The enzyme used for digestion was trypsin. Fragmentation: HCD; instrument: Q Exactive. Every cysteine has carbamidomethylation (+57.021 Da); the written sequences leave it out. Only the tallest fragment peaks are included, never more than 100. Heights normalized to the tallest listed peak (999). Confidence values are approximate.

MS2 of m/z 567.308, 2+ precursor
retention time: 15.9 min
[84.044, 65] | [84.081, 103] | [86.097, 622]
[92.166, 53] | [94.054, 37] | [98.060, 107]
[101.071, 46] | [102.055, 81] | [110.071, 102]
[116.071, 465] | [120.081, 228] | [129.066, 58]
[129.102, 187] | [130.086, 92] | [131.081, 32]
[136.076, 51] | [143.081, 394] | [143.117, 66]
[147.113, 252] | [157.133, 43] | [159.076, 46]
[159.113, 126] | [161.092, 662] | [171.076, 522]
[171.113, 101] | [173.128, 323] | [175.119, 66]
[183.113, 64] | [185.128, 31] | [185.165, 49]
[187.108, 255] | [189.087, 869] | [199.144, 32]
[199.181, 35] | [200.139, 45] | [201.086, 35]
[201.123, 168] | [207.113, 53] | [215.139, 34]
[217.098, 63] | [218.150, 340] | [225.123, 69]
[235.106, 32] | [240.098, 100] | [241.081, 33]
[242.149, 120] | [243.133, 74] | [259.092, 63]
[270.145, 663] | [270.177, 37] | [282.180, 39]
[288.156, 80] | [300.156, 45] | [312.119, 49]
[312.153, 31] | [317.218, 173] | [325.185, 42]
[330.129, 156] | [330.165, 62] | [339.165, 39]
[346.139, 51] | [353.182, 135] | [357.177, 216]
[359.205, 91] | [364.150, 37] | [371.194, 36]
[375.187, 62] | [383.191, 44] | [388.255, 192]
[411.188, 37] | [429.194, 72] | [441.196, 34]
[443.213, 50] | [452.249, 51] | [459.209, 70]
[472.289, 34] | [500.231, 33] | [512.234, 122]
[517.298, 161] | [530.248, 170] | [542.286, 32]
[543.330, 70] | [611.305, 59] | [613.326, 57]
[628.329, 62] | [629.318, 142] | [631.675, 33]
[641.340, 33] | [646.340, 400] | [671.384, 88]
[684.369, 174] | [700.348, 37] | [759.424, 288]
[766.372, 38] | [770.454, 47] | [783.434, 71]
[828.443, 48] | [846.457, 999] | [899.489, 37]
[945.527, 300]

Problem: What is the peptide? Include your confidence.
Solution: {"STVSIEEAVAK": "99%"}

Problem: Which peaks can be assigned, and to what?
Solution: 147.113 is y1, 218.150 is y2, 317.218 is y3, 388.255 is y4, 517.298 is y5, 646.340 is y6, 759.424 is y7, 846.457 is y8, 945.527 is y9, 189.087 is b2, 288.156 is b3, 375.187 is b4, 129.102 is y1-H2O, 130.086 is y1-NH3, 200.139 is y2-H2O, 201.123 is y2-NH3, 628.329 is y6-H2O, 629.318 is y6-NH3, 828.443 is y8-H2O, 171.076 is b2-H2O, 270.145 is b3-H2O, 357.177 is b4-H2O, 161.092 is a2, 143.117 is internal AV-CO, 159.113 is internal VS-CO, 171.113 is internal AV, 187.108 is internal VS, 201.086 is internal EA, 215.139 is internal IE-CO, 225.123 is internal IE-H2O, 241.081 is internal EE-H2O, 242.149 is internal AVA, 243.133 is internal IE, 259.092 is internal EE, 300.156 is internal EAV, 312.119 is internal EEA-H2O, 312.153 is internal SIE-H2O, 330.129 is internal EEA, 330.165 is internal SIE, 371.194 is internal EAVA, 443.213 is internal IEEA, 459.209 is internal SIEE, 84.044 is imm. E-H2O, 84.081 is imm. K-NH3, 86.097 is imm. L/I, 102.055 is imm. E

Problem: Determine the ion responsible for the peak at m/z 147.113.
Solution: m/z: 147.113 | Ion: y1 | Description: the last residue (K), charge 1+

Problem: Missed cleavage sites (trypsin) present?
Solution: No missed sites.

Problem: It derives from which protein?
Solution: Microtubule-associated protein 2 (Map2, P20357), residues 444 to 454.